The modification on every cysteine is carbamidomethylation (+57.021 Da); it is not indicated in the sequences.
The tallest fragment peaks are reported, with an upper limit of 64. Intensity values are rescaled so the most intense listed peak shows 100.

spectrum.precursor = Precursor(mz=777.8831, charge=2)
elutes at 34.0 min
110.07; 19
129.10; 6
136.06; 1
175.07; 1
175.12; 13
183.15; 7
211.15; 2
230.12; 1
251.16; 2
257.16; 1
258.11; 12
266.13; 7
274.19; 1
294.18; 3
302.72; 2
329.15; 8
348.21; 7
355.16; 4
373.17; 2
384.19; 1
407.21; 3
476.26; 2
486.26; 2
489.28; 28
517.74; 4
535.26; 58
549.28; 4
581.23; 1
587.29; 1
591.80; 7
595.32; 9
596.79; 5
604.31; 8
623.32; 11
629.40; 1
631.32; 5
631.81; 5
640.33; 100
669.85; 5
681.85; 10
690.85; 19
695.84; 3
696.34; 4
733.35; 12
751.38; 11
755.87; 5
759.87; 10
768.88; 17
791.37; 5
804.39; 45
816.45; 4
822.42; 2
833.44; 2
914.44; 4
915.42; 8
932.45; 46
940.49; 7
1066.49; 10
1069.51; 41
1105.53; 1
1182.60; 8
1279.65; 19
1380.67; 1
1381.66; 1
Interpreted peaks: 175.12 = y1 +R, 274.19 = y2 +V, 489.28 = y4 +SQ, 604.31 = y5 +D, 733.35 = y6 +E, 804.39 = y7 +A, 932.45 = y8 +Q, 1069.51 = y9 +H, 535.26 = y9²⁺, 1182.60 = y10 +L, 591.80 = y10²⁺, 1279.65 = y11 +P, 640.33 = y11²⁺, 690.85 = y12²⁺ +T, 175.07 = b2 +SS, 373.17 = b4 +TP, 486.26 = b5 +L, 623.32 = b6 +H, 751.38 = b7 +Q, 822.42 = b8 +A, 1066.49 = b10 +ED, 257.16 = y2-NH3, 914.44 = y8-H2O, 915.42 = y8-NH3, 631.32 = y11-H2O²⁺, 631.81 = y11-NH3²⁺, 681.85 = y12-H2O²⁺, 258.11 = b3-H2O, 355.16 = b4-H2O, 595.32 = a6, 768.88 = p-H2O²⁺, 183.15 = int PL-CO, 211.15 = int PL, 266.13 = int HQ, 329.15 = int QAE, 348.21 = int PLH, 476.26 = int PLHQ, 110.07 = Imm-H
First choice: SSTPLHQAEDSQVR (near certain, 99%)
Modified residues: none
Molecular formula: C63H103N21O25
Matched intensity: 87%
Protein match: Alpha-2-macroglobulin-like protein 1 (A2ML1, A8K2U0)
Organism: Homo sapiens
Residues the ladder does not order: S11-Q12

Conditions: Species: Homo sapiens. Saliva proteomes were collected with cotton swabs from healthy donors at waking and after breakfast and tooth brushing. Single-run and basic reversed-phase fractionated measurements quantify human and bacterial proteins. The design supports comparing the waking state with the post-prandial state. Recorded for this sample: material: saliva; clinical group: healthy. Spectra were acquired by HCD fragmentation.